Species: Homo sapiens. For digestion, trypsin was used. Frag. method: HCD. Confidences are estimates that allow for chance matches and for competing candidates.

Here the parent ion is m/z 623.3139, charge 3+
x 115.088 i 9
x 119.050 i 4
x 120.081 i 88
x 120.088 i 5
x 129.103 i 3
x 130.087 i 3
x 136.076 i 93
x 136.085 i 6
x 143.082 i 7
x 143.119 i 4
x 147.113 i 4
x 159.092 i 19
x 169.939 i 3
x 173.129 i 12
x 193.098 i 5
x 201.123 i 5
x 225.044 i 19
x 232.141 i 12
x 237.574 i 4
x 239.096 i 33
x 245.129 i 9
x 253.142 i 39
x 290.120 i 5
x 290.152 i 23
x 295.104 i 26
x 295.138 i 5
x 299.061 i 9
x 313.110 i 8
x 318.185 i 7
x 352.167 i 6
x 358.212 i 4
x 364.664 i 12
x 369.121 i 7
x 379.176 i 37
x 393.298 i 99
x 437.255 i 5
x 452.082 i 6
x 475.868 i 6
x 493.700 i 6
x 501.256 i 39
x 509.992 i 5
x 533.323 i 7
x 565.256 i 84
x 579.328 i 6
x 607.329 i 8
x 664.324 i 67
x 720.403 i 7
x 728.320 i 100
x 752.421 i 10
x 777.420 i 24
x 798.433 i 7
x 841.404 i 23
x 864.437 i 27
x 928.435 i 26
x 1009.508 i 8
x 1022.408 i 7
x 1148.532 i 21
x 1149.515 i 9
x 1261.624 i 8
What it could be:
1. AAFFGLLGYSLYWM[Oxidation]GR - 99%
Modifications: oxidation on M14
Molecular formula: C91H126N20O21S
Monoisotopic mass: 1866.9127 Da
Matched intensity: 65%
Bond coverage: 10 of 15
Protein's organism: Homo sapiens
Assigned peaks: 232.141 y(2) | 379.176 y(3) | 565.256 y(4) | 728.320 y(5) | 364.664 y(5)++ | 841.404 y(6) | 928.435 y(7) | 1148.532 y(9) | 143.082 b(2) | 290.152 b(3) | 607.329 b(6) | 720.403 b(7) | 501.256 y(4)-CH4SO | 664.324 y(5)-CH4SO | 864.437 y(7)-CH4SO | 1009.508 b(10)-H2O | 115.088 a(2) | 579.328 a(6) | 173.129 int(SL-CO) | 201.123 int(SL) | 318.185 int(FGL) | 352.167 int(FFG) | 120.081 imm F | 136.076 imm Y | 159.092 imm W